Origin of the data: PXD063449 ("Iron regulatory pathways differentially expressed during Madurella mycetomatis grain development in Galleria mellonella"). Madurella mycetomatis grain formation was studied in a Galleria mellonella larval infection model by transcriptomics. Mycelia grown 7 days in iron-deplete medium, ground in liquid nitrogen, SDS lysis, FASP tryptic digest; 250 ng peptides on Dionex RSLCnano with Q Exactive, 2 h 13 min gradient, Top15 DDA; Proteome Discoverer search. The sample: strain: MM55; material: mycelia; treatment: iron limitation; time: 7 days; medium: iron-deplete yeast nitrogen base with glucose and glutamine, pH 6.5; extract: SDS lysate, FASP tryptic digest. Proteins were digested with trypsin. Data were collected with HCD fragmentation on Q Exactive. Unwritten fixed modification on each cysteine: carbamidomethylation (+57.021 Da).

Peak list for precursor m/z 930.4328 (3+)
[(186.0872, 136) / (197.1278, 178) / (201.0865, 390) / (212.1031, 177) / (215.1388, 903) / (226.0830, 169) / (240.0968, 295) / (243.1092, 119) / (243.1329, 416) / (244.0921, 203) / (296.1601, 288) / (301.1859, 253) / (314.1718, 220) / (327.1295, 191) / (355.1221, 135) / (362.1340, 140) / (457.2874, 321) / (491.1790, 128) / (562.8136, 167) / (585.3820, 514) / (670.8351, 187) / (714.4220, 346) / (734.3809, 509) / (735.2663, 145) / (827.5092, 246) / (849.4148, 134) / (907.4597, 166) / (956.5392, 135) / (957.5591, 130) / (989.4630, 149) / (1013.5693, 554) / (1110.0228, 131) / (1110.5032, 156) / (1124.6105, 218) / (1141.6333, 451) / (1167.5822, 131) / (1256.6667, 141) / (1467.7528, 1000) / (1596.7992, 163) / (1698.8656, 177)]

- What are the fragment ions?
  {"301.19": "y3", "457.29": "y4", "585.38": "y5", "714.42": "y6", "827.51": "y7", "956.54": "y8", "1013.57": "y9", "1141.63": "y10", "1256.67": "y11", "1467.75": "y13", "734.38": "y13^2", "1596.80": "y14", "849.41": "y15^2", "1110.02": "y19^2", "243.13": "b2", "314.17": "b3", "1124.61": "y10-17", "562.81": "y10-17^2", "296.16": "b3-18", "215.14": "a2", "186.09": "int. QG", "201.09": "int. AE", "212.10": "int. PN", "226.08": "int. NE-18", "243.11": "int. QN", "244.09": "int. NE", "327.13": "int. PND"}

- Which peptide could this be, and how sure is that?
  ELAEQNEYDTEPNDQGEIEKRPGK
How sure: high

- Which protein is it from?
  quinol--cytochrome-c reductase (MMYC01_202821, A0A175W7Q4), residues 137 to 160.

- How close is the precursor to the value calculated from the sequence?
  The calculated m/z comes out at 930.4335, for an error of -0.8 ppm.

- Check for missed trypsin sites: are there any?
  Cleavage did not occur after K20; the total is 1.

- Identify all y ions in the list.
  y3, y4, y5, y6, y7, y8, y9, y10, y11, y13, y14, y15 and y19.